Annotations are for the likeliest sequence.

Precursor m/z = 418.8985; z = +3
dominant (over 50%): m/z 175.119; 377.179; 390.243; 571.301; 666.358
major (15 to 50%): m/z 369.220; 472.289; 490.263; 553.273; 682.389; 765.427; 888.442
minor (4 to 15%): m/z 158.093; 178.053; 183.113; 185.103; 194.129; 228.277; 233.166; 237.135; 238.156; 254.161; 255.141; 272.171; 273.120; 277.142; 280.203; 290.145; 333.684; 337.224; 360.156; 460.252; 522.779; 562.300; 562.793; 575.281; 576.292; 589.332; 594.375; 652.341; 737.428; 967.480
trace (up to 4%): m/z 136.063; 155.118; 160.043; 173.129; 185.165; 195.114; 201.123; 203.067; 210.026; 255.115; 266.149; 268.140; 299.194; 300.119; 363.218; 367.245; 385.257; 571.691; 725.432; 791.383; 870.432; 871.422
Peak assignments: {"y1-NH3": 158.093, "internal-IS-CO": 173.129, "y1": 175.119, "internal-IS-H2O": 183.113, "internal-IS": 201.123, "internal-SD": 203.067, "internal-PR": 254.161, "y2-NH3": 273.120, "y2": 290.145, "internal-PSD": 300.119, "b6(2+)": 333.684, "y3-NH3": 360.156, "b3": 367.245, "y3": 377.179, "y4": 490.263, "y9(2+)": 522.779, "internal-PRPSD": 553.273, "y10-H2O(2+)": 562.300, "y10-NH3(2+)": 562.793, "y10(2+)": 571.301, "y5": 589.332, "internal-PRPSDV": 652.341, "b6": 666.358, "a7": 737.428, "b7": 765.427, "y7": 791.383, "y8-H2O": 870.432, "y8-NH3": 871.422, "y8": 888.442}
Peptide call: LPRPSDVISDR (high, 99%)
Molecular formula: C53H91N17O18
Cleavages seen: 9 of 10
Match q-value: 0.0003

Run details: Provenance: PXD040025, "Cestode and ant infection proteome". In terms of species, the sample is from Temnothorax nylanderi. The study asks how the cestode Anomotaenia brevis changes its ant intermediate host Temnothorax nylanderi, which lives longer and changes behaviour and colour when infected. Haemolymph proteomes of infected ants and uninfected ants were compared to find parasite-secreted proteins and shifts in host proteins. Protein digestion was performed with trypsin. Note that the data were acquired on Q Exactive HF with HCD fragmentation.